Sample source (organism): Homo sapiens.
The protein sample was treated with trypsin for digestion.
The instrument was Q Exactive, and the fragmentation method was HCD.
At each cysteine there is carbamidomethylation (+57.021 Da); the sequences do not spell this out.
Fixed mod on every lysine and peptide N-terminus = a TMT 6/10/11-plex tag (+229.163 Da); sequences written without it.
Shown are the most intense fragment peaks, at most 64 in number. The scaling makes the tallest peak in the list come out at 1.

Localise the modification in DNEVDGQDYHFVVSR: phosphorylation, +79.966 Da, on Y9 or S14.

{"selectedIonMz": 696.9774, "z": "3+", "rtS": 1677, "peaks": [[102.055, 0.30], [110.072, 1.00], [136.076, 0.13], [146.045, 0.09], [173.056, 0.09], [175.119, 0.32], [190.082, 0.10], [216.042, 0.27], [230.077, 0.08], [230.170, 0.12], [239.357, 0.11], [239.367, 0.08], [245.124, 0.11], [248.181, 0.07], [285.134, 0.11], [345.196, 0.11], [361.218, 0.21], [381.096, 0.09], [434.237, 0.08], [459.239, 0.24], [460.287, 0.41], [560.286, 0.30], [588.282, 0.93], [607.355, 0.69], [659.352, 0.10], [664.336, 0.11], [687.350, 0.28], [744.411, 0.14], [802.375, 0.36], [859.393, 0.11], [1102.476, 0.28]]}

The modification lies on Y9, hence DNEVDGQDY[+79.9663]HFVVSR. Modification at Y9 explains y3 at 361.218, y4 at 460.287 and y5 at 607.355; modification at S14 does not.

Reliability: 99%
Peak identities: 102.055 is imm E; 110.072 is imm H; 136.076 is imm Y; 173.056 is internal DG; 175.119 is y1; 216.042 is imm Y(ph); 230.170 is cleaved tag; 245.124 is y2-NH3; 285.134 is internal HF; 345.196 is b1; 361.218 is y3; 381.096 is internal Y[+79.9663]H; 459.239 is b2; 460.287 is y4; 560.286 is a3; 588.282 is b3; 607.355 is y5; 659.352 is a4; 687.350 is b4; 744.411 is y6; 802.375 is b5; 859.393 is b6; 1102.476 is b8